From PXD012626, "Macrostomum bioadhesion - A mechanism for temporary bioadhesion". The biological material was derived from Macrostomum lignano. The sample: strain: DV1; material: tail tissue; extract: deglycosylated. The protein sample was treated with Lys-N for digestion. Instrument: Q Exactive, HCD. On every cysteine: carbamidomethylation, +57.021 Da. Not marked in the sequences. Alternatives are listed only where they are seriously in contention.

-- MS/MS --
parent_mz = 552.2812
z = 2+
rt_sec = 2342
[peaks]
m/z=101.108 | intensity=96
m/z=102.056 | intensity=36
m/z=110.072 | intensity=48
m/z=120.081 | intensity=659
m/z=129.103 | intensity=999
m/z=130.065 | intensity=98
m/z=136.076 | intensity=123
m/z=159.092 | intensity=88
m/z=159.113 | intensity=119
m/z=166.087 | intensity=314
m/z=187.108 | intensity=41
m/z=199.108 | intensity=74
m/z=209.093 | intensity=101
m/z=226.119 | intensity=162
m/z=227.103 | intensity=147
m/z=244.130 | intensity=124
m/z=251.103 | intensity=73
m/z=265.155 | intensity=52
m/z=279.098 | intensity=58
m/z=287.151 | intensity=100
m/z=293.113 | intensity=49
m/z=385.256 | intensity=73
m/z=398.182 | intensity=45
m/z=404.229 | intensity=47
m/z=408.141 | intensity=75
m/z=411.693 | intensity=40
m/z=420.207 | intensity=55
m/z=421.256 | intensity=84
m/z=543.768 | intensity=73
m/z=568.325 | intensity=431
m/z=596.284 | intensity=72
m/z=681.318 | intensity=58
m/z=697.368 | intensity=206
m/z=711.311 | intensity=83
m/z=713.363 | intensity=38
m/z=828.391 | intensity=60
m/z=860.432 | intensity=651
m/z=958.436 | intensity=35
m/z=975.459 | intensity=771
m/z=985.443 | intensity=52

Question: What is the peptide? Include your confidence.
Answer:
  KDYEFRVF | confident

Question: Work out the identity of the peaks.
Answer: 101.108 (a1), 102.056 (Imm-E), 120.081 (Imm-F), 136.076 (Imm-Y), 166.087 (y1), 226.119 (b2-H2O), 227.103 (b2-NH3), 244.130 (b2), 251.103 (int. DY-CO), 265.155 (y2), 279.098 (int. DY), 293.113 (int. YE), 404.229 (y3-NH3), 408.141 (int. DYE), 411.693 (b6-NH3^2+), 420.207 (b6^2+), 421.256 (y3), 543.768 (p-NH3^2+), 568.325 (y4), 596.284 (int. YEFR), 697.368 (y5), 860.432 (y6), 958.436 (y7-NH3), 975.459 (y7)

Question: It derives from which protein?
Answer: non-specific serine/threonine protein kinase (A0A1I8G1T6), residues 2782 to 2789; the same sequence is also encoded elsewhere (other genes: 9).

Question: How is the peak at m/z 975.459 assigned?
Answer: The peak at m/z 975.459 is assigned to y7, which represents the last 7 residues (DYEFRVF), charge 1+.